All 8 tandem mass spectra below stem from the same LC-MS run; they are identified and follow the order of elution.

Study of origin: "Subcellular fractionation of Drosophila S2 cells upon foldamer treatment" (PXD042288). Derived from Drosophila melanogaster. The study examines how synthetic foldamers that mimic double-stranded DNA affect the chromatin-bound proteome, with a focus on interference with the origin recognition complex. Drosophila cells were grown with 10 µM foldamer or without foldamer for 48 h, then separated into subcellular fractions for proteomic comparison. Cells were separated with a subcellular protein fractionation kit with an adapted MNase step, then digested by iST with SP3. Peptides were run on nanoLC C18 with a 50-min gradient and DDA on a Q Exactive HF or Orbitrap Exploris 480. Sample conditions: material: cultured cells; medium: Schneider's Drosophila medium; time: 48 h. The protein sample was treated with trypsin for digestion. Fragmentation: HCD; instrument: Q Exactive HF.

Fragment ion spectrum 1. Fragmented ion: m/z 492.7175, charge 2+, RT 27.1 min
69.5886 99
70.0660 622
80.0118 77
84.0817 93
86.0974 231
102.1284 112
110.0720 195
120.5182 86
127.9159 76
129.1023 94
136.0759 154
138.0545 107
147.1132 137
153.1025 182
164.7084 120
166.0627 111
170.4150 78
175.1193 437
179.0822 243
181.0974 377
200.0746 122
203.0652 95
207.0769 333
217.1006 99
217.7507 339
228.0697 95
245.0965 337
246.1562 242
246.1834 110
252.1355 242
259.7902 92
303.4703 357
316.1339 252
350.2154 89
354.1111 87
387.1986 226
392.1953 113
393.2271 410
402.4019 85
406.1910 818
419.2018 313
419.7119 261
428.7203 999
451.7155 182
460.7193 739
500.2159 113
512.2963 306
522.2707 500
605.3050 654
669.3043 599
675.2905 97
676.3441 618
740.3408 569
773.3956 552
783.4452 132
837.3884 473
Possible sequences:
1) M[Oxidation]PAM[Oxidation]EFAR [99%]
Mass error: -0.0 ppm
Bonds covered: 7 of 7
Annotation:
imm(P)	70.0660
y1	175.1193
b2-CH4SO	181.0974
a2	217.1006
b2	245.0965
y2	246.1562
b3-CH4SO	252.1355
b3	316.1339
y3	393.2271
y7++	419.2018
precursor-CH4SO++	460.7193
y4	522.2707
y5-CH4SO	605.3050
y5	669.3043
y6-CH4SO	676.3441
y6	740.3408
y7-CH4SO	773.3956
y7	837.3884

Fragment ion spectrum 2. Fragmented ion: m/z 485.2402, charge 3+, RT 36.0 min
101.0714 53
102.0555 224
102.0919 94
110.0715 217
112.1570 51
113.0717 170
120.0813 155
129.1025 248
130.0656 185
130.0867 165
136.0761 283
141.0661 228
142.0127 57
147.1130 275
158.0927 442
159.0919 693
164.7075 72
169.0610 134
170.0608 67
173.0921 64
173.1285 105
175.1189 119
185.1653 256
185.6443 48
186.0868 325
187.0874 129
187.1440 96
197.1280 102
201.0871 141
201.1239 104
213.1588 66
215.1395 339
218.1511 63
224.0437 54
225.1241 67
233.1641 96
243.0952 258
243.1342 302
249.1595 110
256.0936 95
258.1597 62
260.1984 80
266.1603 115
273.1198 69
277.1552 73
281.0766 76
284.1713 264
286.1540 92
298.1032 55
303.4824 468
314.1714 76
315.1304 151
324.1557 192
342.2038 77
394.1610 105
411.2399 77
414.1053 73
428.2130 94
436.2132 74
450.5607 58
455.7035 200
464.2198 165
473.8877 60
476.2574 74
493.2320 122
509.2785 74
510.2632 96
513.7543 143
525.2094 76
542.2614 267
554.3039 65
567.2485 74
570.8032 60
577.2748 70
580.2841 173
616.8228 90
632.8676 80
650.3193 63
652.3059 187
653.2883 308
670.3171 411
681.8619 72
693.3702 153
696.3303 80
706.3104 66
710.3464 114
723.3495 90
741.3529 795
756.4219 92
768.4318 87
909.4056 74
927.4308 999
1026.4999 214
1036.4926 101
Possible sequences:
1) NAELVWAQEEHK [99%]
Mass error: -0.7 ppm
Bonds covered: 9 of 11
Annotation:
imm(Q)	101.0714
imm(E)	102.0555
imm(H)	110.0715
y1-H2O	129.1025
y1-NH3	130.0867
y1	147.1130
a2	158.0927
imm(W)	159.0919
b2-NH3	169.0610
int. AE-CO	173.0921
int. LV-CO	185.1653
b2	186.0868
int. AE	201.0871
int. LV	213.1588
int. EL-CO	215.1395
int. EL-H2O	225.1241
int. EL	243.1342
int. VW-CO	258.1597
y2-H2O	266.1603
y2	284.1713
int. VW	286.1540
b3-NH3	298.1032
int. AEL	314.1714
b3	315.1304
int. ELV	342.2038
b4	428.2130
y7-NH3++	455.7035
y7++	464.2198
y8++	513.7543
y4	542.2614
y5-H2O	652.3059
y5-NH3	653.2883
y5	670.3171
b6-NH3	696.3303
y6-H2O	723.3495
y6	741.3529
y7	927.4308
y8	1026.4999

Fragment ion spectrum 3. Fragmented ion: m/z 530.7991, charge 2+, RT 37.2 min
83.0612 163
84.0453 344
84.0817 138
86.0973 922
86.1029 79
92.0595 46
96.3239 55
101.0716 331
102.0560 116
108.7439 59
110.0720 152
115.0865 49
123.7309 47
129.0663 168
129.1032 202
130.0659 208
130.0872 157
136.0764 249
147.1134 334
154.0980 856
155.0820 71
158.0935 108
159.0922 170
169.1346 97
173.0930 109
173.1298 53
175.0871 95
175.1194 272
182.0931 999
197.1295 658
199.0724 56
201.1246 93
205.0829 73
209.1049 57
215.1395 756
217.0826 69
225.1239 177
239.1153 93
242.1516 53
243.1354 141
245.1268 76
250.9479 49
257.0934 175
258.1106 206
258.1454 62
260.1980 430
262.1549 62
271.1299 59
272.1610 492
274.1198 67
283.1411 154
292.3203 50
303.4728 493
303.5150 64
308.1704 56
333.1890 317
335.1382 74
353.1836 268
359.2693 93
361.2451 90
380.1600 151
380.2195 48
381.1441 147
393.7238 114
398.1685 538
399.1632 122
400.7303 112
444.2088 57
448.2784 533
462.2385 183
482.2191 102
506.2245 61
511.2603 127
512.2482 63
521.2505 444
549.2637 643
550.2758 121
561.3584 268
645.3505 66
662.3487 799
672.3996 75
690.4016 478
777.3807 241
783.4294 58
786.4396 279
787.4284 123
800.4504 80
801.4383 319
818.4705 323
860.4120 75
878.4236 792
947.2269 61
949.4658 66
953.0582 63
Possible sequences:
1) EIQEISTLK [99%]
Mass error: +2.3 ppm
Bonds covered: 7 of 8
Annotation:
imm(E-H2O)	84.0453
imm(K-NH3)	84.0817
imm(L/I)	86.0973
imm(Q)	101.0716
a1	102.0560
y1-H2O	129.1032
y1-NH3	130.0872
y1	147.1134
a2	215.1395
b2-H2O	225.1239
b2	243.1354
y2	260.1980
b3-H2O	353.1836
y3	361.2451
y7-H2O++	400.7303
y4	448.2784
b4-H2O	482.2191
y5	561.3584
y6-H2O	672.3996
y6	690.4016
y7-H2O	800.4504
y7-NH3	801.4383
y7	818.4705

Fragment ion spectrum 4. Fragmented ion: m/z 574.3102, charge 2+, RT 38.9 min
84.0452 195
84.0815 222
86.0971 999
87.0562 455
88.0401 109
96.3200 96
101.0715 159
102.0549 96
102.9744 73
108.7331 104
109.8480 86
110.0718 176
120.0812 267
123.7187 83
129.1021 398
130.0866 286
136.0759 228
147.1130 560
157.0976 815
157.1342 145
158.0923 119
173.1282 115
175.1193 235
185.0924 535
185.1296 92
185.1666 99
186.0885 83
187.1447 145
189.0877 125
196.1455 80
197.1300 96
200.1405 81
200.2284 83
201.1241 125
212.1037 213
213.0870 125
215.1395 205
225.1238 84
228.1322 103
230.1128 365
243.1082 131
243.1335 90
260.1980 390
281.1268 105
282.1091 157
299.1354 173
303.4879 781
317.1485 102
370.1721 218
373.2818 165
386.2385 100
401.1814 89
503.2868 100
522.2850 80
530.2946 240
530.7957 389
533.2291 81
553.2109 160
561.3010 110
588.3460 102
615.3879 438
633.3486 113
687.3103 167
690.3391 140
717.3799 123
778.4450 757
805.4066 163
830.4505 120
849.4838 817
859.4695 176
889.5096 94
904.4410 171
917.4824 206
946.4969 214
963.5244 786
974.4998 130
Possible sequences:
1) SPNAYNQLLK [99%]
Mass error: +2.2 ppm
Bonds covered: 8 of 9
Annotation:
imm(Q-NH3)	84.0452
imm(K-NH3)	84.0815
imm(L/I)	86.0971
imm(N)	87.0562
imm(Q)	101.0715
y1-H2O	129.1021
y1-NH3	130.0866
imm(Y)	136.0759
y1	147.1130
a2	157.0976
int. NA-CO	158.0923
b2	185.0924
int. NA	186.0885
int. PN	212.1037
int. NQ	243.1082
y2	260.1980
b3-H2O	281.1268
b3-NH3	282.1091
b3	299.1354
b4	370.1721
y3	373.2818
y9-NH3++	522.2850
y9++	530.7957
b5	533.2291
y5	615.3879
y6	778.4450
y7	849.4838
y8-NH3	946.4969
y8	963.5244

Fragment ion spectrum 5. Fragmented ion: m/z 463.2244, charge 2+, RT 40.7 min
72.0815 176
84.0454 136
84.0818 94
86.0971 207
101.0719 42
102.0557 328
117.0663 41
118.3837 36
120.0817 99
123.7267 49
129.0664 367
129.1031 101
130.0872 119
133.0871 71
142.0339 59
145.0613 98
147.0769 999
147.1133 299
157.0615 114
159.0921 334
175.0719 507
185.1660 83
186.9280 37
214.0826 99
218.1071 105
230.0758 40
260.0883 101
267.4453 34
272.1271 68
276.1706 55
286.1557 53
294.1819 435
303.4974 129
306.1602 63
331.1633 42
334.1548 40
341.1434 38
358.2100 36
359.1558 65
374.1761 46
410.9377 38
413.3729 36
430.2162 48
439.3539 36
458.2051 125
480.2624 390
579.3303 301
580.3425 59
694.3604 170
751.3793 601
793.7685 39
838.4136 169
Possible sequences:
1) SSGDVWFK [99%]
Mass error: +0.1 ppm
Bonds covered: 7 of 7
Annotation:
imm(V)	72.0815
imm(K-NH3)	84.0818
int. SG-CO	117.0663
imm(F)	120.0817
y1-H2O	129.1031
y1-NH3	130.0872
int. SG	145.0613
a2	147.0769
y1	147.1133
b2-H2O	157.0615
imm(W)	159.0921
b2	175.0719
b3-H2O	214.0826
int. SGD	260.0883
int. GDV	272.1271
y2-H2O	276.1706
int. VW	286.1557
y2	294.1819
int. WF-CO	306.1602
int. WF	334.1548
int. SGDV	359.1558
int. GDVW	458.2051
y3	480.2624
y4	579.3303
y5	694.3604
y6	751.3793
y7	838.4136

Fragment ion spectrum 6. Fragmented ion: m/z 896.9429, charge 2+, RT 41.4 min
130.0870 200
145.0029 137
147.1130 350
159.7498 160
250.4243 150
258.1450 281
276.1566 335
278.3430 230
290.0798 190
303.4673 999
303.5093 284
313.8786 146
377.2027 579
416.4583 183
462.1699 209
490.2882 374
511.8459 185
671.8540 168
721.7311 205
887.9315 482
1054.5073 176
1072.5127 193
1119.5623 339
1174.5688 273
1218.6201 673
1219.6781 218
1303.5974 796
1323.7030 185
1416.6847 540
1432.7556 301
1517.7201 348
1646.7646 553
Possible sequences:
1) AC[+58.0055]GATIVNRTEELTEK [90%]
Annotation:
y1-NH3	130.0870
y1	147.1130
y2-H2O	258.1450
y2	276.1566
b3	290.0798
y3	377.2027
b5	462.1699
y4	490.2882
precursor-H2O++	887.9315
y9	1119.5623
b11	1174.5688
y10	1218.6201
b12	1303.5974
b13	1416.6847
y12	1432.7556
b14	1517.7201
b15	1646.7646

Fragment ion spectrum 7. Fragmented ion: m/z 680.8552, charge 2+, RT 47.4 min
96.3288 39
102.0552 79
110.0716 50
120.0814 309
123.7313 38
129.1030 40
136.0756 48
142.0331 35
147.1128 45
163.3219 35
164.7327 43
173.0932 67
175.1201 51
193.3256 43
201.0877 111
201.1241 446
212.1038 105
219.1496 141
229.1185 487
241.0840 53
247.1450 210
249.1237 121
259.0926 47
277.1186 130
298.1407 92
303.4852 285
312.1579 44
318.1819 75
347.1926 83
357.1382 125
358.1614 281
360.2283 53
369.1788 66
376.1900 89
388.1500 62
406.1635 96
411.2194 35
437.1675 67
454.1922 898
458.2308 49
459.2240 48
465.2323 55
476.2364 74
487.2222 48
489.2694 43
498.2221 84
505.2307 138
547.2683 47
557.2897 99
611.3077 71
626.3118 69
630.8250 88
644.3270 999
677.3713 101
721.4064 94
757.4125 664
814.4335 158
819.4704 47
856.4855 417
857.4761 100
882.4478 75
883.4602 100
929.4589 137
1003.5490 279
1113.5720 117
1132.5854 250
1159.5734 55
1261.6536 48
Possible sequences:
1) VEEFVLPAEAEK [99%]
Mass error: +2.7 ppm
Bonds covered: 9 of 11
Annotation:
imm(E)	102.0552
imm(F)	120.0814
y1-H2O	129.1030
y1	147.1128
int. AE-CO	173.0932
int. AE	201.0877
a2	201.1241
int. FV-CO	219.1496
b2	229.1185
int. EE-H2O	241.0840
int. FV	247.1450
int. EF-CO	249.1237
int. EE	259.0926
int. EF	277.1186
int. PAE	298.1407
y3	347.1926
b3	358.1614
int. FVL	360.2283
int. PAEA	369.1788
int. EFV	376.1900
int. EEF-H2O	388.1500
int. EEF	406.1635
y4-H2O	458.2308
y4	476.2364
b4-H2O	487.2222
int. EFVL	489.2694
int. PAEAE	498.2221
b4	505.2307
y5	547.2683
y6-H2O	626.3118
y6	644.3270
y7	757.4125
b7	814.4335
y8	856.4855
y9	1003.5490
y10	1132.5854

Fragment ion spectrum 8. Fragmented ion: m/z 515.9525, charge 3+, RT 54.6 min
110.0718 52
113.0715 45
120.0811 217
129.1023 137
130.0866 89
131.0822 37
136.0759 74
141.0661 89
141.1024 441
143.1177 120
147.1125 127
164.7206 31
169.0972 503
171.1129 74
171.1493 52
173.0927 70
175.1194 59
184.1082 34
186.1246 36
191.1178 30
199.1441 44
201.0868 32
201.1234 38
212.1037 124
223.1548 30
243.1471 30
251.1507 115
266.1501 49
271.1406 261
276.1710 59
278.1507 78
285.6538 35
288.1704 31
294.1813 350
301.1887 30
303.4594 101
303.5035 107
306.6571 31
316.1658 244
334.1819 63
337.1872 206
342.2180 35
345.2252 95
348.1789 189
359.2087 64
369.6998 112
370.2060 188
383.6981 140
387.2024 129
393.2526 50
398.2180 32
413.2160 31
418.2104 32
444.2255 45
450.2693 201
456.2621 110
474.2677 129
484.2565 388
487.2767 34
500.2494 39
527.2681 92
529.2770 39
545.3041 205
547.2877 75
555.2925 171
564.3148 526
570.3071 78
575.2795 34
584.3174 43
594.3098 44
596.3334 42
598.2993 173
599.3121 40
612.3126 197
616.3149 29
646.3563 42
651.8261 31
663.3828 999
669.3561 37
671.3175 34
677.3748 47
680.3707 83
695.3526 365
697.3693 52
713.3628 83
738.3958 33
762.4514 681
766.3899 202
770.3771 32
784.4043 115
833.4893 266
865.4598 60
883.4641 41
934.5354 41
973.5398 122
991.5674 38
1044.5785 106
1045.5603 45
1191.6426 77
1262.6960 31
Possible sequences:
1) PAPAFAGTAVVNGVFK [90%]
Mass error: +0.4 ppm
Bonds covered: 14 of 15
Annotation:
imm(F)	120.0811
y1-H2O	129.1023
y1-NH3	130.0866
a2	141.1024
int. AV-CO	143.1177
y1	147.1125
b2	169.0972
int. AV	171.1129
int. VV-CO	171.1493
int. TA	173.0927
int. VV	199.1441
b3	266.1501
int. VNG	271.1406
y2-H2O	276.1710
y2	294.1813
int. PAF	316.1658
b4	337.1872
int. VVNG	370.2060
int. APAF	387.2024
y3	393.2526
int. NGVF	418.2104
int. PAFAG	444.2255
y4	450.2693
a5	456.2621
b5	484.2565
y10-H2O++	487.2767
y5-NH3	547.2877
b6	555.2925
y5	564.3148
a7	584.3174
b7-H2O	594.3098
y12-H2O++	596.3334
b7	612.3126
y6-NH3	646.3563
y6	663.3828
y14-H2O++	680.3707
b8-H2O	695.3526
b8	713.3628
y7	762.4514
b9-H2O	766.3899
b9	784.4043
y8	833.4893
b10-H2O	865.4598
b10	883.4641
y9	934.5354
y10-H2O	973.5398
y11-H2O	1044.5785
y11-NH3	1045.5603
y12-H2O	1191.6426
y13-H2O	1262.6960